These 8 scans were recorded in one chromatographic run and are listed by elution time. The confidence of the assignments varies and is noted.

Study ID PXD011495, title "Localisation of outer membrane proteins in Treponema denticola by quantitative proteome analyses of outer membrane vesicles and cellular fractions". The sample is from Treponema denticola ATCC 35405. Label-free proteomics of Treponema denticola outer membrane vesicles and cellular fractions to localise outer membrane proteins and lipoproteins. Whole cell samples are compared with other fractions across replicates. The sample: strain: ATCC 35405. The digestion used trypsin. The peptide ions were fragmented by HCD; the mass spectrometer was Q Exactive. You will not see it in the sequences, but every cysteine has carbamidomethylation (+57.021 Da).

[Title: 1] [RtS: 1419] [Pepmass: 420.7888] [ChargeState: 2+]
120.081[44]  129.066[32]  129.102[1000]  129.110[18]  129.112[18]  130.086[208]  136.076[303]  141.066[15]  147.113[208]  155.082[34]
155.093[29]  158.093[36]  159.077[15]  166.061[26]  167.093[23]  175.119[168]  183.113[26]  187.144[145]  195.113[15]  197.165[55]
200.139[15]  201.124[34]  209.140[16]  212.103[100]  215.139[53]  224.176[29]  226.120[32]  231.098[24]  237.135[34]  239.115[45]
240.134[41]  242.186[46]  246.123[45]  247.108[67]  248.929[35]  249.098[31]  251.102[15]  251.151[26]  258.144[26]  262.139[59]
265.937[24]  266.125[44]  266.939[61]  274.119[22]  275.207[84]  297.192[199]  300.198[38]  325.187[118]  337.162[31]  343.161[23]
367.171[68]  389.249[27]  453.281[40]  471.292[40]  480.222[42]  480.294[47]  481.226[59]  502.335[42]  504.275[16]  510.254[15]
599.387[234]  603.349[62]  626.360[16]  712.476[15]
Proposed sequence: KLPGGIKK (confidence 0.90)
Intensity explained: 47% | Order taken from the database: none
Ion assignments: {"129.102": "y1-18", "130.086": "y1-17", "147.113": "y1", "212.103": "int. PGG", "224.176": "b2-18", "242.186": "b2", "275.207": "y2", "300.198": "y6^2", "325.187": "int. LPGG", "453.281": "b5", "502.335": "y5", "599.387": "y6", "712.476": "y7"}

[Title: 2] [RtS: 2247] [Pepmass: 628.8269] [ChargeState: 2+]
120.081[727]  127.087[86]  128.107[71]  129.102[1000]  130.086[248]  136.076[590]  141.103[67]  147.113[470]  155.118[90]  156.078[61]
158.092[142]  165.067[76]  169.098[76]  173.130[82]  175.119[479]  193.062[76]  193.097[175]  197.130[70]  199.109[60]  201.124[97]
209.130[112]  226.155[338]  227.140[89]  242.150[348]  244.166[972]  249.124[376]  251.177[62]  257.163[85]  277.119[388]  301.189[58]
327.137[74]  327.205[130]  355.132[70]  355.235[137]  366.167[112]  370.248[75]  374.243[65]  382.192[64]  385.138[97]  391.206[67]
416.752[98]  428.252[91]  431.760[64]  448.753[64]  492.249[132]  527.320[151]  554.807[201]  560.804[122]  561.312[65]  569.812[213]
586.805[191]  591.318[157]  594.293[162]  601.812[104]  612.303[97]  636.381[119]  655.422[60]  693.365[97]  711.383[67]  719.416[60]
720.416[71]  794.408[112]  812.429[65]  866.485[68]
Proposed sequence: no peptide assigned

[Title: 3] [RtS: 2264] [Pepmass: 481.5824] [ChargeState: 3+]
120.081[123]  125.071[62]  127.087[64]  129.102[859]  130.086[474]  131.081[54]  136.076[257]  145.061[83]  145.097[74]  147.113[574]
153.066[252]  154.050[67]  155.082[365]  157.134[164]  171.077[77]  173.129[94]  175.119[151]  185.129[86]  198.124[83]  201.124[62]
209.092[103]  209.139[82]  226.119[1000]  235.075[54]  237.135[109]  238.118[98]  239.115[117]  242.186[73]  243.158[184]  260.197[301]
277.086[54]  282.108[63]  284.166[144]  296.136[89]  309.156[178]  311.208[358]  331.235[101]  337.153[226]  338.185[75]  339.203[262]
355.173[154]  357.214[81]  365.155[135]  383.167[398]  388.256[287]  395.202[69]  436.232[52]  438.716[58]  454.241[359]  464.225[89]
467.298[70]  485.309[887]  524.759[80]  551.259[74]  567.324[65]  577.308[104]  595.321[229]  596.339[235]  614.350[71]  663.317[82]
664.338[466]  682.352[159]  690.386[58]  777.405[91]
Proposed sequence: no reliable match

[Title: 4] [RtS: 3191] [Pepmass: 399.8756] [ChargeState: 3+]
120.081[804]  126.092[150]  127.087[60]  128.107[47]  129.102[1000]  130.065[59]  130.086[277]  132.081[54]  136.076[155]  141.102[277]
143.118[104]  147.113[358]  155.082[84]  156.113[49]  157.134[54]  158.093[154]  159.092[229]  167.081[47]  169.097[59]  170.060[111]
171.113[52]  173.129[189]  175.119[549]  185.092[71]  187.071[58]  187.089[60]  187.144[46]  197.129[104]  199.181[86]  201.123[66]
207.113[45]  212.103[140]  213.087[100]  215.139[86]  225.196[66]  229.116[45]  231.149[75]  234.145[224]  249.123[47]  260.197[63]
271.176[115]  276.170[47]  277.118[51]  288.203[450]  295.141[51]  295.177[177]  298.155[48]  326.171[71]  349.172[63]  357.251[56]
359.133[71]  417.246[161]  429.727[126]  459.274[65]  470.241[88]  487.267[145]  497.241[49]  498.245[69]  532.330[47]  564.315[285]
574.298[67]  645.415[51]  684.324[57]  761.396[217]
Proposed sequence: KFPGGM[Oxidation]FELR (confidence 0.95)
Intensity explained: 37% | Order taken from the database: K1-F2, P3-G5
Ion assignments: {"120.081": "Imm-F", "158.093": "y1-17", "175.119": "y1", "207.113": "b4-17^2", "212.103": "int. PGG", "271.176": "y2-17", "276.170": "b2", "288.203": "y2", "417.246": "y3", "459.274": "a5", "470.241": "b5-17", "487.267": "b5", "564.315": "y4", "761.396": "y7-64"}

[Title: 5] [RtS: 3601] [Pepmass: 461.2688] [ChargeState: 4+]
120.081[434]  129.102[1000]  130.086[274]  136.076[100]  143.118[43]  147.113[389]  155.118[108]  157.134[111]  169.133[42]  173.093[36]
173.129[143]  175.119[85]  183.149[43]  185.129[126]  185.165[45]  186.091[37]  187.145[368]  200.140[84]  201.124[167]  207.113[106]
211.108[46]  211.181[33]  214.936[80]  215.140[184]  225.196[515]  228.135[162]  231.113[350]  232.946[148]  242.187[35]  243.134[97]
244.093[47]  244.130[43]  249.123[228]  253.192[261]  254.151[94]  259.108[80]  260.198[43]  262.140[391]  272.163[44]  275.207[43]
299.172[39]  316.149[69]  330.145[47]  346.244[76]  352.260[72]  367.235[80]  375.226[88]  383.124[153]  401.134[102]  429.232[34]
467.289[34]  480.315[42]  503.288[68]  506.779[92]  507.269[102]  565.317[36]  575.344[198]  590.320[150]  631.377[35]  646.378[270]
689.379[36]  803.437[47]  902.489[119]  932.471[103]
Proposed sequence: unknown

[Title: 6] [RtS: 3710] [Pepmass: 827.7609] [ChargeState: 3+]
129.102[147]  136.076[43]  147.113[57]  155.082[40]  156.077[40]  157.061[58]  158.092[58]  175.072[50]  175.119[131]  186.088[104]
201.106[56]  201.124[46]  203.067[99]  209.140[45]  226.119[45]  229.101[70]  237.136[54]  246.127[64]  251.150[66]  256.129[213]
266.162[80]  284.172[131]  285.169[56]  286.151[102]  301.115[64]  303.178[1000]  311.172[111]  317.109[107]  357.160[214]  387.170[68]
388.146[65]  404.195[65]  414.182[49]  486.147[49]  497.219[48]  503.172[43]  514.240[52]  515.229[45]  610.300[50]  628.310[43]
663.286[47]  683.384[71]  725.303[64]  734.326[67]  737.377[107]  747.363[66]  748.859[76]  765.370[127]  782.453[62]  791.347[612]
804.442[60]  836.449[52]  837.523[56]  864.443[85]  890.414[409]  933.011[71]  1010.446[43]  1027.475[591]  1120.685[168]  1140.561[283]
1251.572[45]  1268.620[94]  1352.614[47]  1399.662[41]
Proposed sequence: not identified

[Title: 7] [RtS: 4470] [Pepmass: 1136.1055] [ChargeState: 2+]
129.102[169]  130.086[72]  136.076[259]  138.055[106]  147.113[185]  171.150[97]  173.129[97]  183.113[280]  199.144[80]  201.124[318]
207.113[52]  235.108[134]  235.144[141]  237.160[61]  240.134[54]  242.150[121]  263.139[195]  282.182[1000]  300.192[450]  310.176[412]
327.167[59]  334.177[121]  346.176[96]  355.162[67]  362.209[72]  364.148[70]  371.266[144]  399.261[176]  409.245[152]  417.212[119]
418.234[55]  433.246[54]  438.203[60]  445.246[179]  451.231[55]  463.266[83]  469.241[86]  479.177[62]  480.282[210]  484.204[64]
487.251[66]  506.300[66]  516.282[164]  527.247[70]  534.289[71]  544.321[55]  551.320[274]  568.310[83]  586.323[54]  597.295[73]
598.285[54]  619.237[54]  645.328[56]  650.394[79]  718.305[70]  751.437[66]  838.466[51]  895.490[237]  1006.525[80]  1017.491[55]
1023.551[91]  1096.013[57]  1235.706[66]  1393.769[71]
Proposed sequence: unidentified

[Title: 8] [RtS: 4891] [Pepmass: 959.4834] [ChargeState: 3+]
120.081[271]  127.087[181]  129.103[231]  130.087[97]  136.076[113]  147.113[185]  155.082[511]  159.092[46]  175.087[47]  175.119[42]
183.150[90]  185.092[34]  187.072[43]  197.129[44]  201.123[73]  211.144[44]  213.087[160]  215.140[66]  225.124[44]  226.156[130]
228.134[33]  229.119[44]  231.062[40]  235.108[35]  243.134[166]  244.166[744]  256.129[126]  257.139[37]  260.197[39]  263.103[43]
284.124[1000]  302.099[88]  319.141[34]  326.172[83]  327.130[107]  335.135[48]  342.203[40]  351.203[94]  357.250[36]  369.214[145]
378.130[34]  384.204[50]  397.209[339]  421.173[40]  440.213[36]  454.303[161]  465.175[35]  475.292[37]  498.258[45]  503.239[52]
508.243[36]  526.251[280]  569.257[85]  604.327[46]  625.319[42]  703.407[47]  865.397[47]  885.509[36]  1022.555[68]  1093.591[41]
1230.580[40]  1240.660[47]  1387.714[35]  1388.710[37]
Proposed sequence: unassigned